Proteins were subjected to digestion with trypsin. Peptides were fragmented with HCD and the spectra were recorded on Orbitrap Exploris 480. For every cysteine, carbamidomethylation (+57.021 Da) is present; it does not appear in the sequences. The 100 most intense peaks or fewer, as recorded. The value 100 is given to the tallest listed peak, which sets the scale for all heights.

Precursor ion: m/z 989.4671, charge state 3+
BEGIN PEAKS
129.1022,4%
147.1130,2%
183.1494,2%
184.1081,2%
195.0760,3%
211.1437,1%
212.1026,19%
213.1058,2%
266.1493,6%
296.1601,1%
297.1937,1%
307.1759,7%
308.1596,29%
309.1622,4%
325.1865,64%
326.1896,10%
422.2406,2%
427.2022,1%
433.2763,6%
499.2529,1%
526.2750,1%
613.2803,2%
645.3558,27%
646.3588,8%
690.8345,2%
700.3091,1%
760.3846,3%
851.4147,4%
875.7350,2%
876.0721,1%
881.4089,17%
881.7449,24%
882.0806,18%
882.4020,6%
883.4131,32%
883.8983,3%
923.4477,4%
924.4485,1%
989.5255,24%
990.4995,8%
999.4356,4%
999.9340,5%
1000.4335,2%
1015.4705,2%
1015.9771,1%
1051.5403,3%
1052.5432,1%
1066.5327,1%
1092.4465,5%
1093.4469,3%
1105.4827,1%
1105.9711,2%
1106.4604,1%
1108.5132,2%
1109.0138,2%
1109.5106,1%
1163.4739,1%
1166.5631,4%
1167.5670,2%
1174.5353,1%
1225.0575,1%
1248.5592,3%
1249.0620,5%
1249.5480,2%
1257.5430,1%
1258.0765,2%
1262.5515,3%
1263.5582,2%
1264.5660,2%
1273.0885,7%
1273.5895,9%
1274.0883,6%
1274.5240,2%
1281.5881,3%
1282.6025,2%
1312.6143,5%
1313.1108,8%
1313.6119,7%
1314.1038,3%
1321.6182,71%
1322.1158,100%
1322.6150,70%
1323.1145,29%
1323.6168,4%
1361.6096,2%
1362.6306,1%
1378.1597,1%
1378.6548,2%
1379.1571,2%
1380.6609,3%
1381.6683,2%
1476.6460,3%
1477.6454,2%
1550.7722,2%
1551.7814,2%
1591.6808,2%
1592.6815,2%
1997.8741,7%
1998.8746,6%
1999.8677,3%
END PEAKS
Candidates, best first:
  NPIPPTMWSYNDAVVDDKYDPDASKK (confidence 0.99)
Precursor error: -0.3 ppm; Share of listed intensity explained: 73%; Bond coverage: 15 of 25; Measured neutral mass: 2965.379 Da; Order taken from the database: N1-P2, P5-M7, S9-D12, A13-V14, P21-D22, A23-K25
Fragment ions: 129.1022: y1-18, 147.1130: y1, 183.1494: internal PI-28, 184.1081: a2, 195.0760: b2-17, 211.1437: internal PI, 212.1026: b2, 213.1058: b2 13C, 296.1601: internal PPT, 297.1937: a3, 307.1759: b3-18, 308.1596: b3-17, 309.1622: b3-17 13C, 325.1865: b3, 326.1896: b3 13C, 422.2406: b4, 427.2022: internal PPTM, 433.2763: y4, 499.2529: internal PDASK, 526.2750: y9^2+, 613.2803: internal PPTMW, 645.3558: y6, 646.3588: y6 13C, 690.8345: y12^2+, 700.3091: internal PPTMWS, 760.3846: y7, 881.4089: y16-18^2+, 923.4477: y8, 924.4485: y8 13C, 1015.4705: y18^2+, 1015.9771: y18^2+ 13C, 1051.5403: y9, 1052.5432: y9 13C, 1108.5132: y19^2+, 1109.0138: y19^2+ 13C, 1109.5106: y19^2+ 13C2, 1166.5631: y10, 1167.5670: y10 13C, 1273.0885: y22^2+, 1273.5895: y22^2+ 13C, 1274.0883: y22^2+ 13C2, 1281.5881: y11, 1282.6025: y11 13C, 1312.6143: y23-18^2+, 1313.1108: y23-18^2+ 13C, 1313.6119: y23-18^2+ 13C2, 1314.1038: y23-18^2+ 13C3, 1321.6182: y23^2+, 1322.1158: y23^2+ 13C, 1322.6150: y23^2+ 13C2, 1323.1145: y23^2+ 13C3, 1378.1597: y24^2+, 1378.6548: y24^2+ 13C, 1379.1571: y24^2+ 13C2, 1380.6609: y12, 1381.6683: y12 13C, 1550.7722: y14, 1551.7814: y14 13C